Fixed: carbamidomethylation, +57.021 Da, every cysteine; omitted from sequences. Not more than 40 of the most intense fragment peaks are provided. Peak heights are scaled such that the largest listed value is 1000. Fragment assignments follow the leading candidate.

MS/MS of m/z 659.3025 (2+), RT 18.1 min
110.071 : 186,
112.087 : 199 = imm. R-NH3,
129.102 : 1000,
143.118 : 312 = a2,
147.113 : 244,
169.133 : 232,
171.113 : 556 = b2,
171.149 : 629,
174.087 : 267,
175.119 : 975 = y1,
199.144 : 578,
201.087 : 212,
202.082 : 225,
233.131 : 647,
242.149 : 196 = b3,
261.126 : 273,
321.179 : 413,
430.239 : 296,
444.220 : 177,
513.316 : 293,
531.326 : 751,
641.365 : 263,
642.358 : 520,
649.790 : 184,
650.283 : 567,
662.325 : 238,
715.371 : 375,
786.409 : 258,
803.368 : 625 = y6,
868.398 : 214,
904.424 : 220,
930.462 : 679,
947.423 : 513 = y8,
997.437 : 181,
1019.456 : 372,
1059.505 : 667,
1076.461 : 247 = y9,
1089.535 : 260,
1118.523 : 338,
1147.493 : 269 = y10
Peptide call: VAAEGSPEELCR
Confidence: 0.90
Next best: nothing close
Molecular formula: C53H88N16O21S | Error: -9.6 ppm | Explained intensity: 25% | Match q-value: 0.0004 | Residues the ladder does not order: V1-A2, G5-S6, P7-C11

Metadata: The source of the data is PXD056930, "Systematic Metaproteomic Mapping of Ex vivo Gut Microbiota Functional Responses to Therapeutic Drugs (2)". Sample details: organism: human gut metagenome; material: feces (ex vivo cultured gut microbiota). Digestion of the proteins employed trypsin. Mass spectrometer Orbitrap Exploris 480, fragmentation HCD.